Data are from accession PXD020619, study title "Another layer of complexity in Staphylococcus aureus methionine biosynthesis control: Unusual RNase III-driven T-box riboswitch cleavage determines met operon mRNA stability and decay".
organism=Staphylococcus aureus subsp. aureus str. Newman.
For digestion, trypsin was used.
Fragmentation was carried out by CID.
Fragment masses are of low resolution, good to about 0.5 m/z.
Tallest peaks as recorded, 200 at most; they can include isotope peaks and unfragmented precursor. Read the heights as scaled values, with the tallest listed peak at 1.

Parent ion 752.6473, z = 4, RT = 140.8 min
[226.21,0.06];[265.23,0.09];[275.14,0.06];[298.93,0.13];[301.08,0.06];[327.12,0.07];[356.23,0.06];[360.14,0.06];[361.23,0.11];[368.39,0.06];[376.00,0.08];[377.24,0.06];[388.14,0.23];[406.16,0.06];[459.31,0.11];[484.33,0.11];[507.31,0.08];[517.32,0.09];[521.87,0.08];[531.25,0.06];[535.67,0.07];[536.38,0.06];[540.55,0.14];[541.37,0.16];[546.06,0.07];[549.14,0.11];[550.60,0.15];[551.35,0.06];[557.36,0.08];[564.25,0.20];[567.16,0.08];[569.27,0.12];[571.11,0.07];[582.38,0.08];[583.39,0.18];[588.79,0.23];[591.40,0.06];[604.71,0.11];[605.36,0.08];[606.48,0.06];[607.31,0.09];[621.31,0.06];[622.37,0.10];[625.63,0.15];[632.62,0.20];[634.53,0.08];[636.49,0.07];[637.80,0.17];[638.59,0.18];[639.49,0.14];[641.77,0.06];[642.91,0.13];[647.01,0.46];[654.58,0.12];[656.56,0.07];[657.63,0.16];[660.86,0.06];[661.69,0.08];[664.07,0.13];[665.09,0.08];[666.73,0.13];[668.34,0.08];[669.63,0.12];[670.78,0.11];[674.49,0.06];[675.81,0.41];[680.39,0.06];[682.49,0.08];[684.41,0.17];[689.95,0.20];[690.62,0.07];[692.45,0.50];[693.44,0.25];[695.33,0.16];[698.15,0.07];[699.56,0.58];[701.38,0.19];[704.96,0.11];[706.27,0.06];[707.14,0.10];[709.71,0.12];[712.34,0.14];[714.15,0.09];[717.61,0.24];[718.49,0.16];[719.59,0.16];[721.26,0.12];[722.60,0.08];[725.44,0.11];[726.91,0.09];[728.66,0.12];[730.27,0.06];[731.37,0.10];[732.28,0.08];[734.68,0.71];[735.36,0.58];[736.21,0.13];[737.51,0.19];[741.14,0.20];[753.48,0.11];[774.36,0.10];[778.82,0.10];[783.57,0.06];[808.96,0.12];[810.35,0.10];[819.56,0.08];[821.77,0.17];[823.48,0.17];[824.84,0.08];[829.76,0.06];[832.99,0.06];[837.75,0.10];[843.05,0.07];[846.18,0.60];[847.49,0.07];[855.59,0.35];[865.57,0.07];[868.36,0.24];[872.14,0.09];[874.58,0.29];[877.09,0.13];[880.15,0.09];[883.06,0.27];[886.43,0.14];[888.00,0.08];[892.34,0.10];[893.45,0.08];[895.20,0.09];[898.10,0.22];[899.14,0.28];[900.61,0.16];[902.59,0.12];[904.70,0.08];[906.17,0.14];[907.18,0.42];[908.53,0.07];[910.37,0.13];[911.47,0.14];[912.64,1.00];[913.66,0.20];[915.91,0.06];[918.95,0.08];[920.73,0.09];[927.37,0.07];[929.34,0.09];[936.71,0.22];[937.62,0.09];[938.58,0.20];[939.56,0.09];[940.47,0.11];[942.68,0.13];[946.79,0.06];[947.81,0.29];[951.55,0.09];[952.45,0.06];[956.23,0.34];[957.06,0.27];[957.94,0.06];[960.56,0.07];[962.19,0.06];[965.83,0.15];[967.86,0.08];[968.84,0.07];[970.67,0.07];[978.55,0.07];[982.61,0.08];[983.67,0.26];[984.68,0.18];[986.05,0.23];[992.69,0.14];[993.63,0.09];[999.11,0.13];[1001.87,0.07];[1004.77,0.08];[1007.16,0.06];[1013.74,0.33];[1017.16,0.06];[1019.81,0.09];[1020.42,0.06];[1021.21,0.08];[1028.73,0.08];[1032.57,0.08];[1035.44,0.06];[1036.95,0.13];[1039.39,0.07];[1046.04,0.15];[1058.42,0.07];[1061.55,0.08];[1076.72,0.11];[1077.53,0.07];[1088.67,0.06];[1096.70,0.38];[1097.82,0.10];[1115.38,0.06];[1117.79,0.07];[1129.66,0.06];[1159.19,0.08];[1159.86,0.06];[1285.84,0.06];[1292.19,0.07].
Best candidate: EYIPSVEAGLK[Label:13C(6)15N(2)]DAMENGVLAGYPLIDVK[Label:13C(6)15N(2)]
Confidence in the match: 0.40
Neutral mass: 3006.560 Da
Peaks accounted for: 912.64 [y(8)]; 692.45 [y(6)]; 907.18 [y(17)++ or b(17)++]; 1096.70 [y(10)]; 855.59 [y(7)]; 983.67 [y(9)]; 693.44 [y(6) isotope]; 913.66 [y(8) isotope]; 984.68 [y(9) isotope]; 1097.82 [y(10) isotope]; 265.23 [a(2)]; 674.49 [y(6)-H2O]; 275.14 [b(2)-H2O]